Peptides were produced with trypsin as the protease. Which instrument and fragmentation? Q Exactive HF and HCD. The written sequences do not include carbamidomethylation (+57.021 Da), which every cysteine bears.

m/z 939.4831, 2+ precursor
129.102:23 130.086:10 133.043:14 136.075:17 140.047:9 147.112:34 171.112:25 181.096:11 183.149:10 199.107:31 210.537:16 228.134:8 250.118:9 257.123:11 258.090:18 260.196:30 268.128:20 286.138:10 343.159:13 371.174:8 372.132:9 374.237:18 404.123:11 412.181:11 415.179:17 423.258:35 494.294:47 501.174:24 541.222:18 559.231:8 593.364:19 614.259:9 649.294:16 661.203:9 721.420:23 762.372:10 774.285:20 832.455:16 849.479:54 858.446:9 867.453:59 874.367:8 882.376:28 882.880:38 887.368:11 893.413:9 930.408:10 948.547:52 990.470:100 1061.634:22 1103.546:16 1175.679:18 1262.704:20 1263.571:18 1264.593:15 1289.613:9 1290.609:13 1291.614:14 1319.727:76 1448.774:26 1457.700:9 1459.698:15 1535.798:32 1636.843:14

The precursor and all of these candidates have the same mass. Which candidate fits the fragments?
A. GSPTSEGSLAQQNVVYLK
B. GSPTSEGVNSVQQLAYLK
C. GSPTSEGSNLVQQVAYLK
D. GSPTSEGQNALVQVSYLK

GSPTSEGSNLVQQVAYLK, candidate C. Looking at matched b and y ions, we get 12 for A, 12 for B, 19 for C and 11 for D.

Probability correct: 0.99
Annotated peaks:
- y1-H2O, 129.102
- y1-NH3, 130.086
- imm. Y, 136.075
- y1, 147.112
- int(VA), 171.112
- int(PT-H2O), 181.096
- int(PT), 199.107
- int(NL), 228.134
- int(QQ), 257.123
- y2, 260.196
- int(SPT-H2O), 268.128
- int(SPT), 286.138
- b4, 343.159
- b5-H2O, 412.181
- int(PTSE), 415.179
- y3, 423.258
- y4, 494.294
- b6-H2O, 541.222
- b6, 559.231
- y5, 593.364
- y6, 721.420
- y7-NH3, 832.455
- y7, 849.479
- y16-H2O++, 858.446
- y16++, 867.453
- b10, 930.408
- y8, 948.547
- y9, 1061.634
- y10, 1175.679
- y11, 1262.704
- y12, 1319.727
- y13, 1448.774
- y14, 1535.798
- y15, 1636.843